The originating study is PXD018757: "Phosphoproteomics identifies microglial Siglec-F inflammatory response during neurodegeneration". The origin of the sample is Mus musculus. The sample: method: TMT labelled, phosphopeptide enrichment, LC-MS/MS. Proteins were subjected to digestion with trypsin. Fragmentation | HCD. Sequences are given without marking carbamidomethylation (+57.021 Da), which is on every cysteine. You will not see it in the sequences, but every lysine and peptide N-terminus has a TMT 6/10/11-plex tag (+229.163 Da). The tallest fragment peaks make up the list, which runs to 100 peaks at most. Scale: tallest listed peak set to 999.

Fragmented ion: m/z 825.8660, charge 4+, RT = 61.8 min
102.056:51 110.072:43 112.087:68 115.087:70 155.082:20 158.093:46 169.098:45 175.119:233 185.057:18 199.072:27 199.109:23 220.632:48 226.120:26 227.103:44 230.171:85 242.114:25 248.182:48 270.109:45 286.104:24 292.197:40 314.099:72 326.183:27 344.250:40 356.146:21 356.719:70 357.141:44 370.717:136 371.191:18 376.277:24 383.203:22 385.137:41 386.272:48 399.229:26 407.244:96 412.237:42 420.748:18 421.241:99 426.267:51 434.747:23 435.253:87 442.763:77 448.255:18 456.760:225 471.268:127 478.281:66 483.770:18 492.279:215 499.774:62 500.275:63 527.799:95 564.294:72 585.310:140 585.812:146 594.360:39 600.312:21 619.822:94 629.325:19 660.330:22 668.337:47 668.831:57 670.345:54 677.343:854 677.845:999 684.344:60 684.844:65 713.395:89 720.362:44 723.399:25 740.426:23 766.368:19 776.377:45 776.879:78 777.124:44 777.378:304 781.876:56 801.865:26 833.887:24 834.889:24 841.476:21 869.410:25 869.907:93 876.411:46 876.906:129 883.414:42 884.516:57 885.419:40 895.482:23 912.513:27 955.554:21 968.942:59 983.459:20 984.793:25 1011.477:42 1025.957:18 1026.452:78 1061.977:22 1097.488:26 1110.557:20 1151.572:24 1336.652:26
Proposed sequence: RGPAETAAADS[Phospho]EADT[Phospho]DPEEERIEAGPAR - near certain, 99%
PTMs: phosphorylation on S11 and phosphorylation on T15
Calculated monoisotopic mass: 3299.4183 Da
Intensity explained: 73%
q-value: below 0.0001
Neutral mass: 3299.435 Da
Residues the ladder does not order: G2-E5, S11-D16, P17-E18, A24-A27
Interpreted peaks: 102.06 is imm. E, 112.09 is imm. R-NH3, 155.08 is internal-GP, 158.09 is y1-NH3, 169.10 is internal-PA, 175.12 is y1, 199.11 is internal-PE-CO, 226.12 is internal-GPA, 227.10 is internal-PE, 230.17 is whole tag, 326.18 is y3-NH3, 356.15 is internal-PEE, 370.72 is b5^2+, 371.19 is internal-IEAG, 383.20 is y4-NH3, 386.27 is b1, 412.24 is b6-H2O^2+, 421.24 is b6^2+, 426.27 is b2-NH3, 435.25 is y8^2+, 456.76 is b7^2+, 471.27 is y5, 483.77 is b8-NH3^2+, 492.28 is b8^2+, 499.77 is y9^2+, 500.28 is y9^2+ 13C, 527.80 is b9^2+, 564.29 is y10^2+, 585.31 is b10^2+, 585.81 is b10^2+ 13C, 594.36 is b4-NH3, 600.31 is y6, 619.82 is b11-H3PO4^2+, 668.34 is y12-H2O^2+, 668.83 is y12-NH3^2+, 677.34 is y12^2+, 677.85 is y12^2+ 13C, 684.34 is b12-H3PO4^2+, 684.84 is b12-H3PO4^2+ 13C, 713.40 is y7, 723.40 is b5-NH3, 740.43 is b5, 776.38 is y14-H3PO4^2+, 776.88 is y14-H3PO4^2+ 13C, 777.38 is b14-H3PO4^2+, 833.89 is y15-H3PO4^2+, 841.48 is b6, 869.41 is y16-H3PO4^2+, 884.52 is a7, 895.48 is b7-NH3, 912.51 is b7, 1110.56 is y10-NH3, 1336.65 is y12-NH3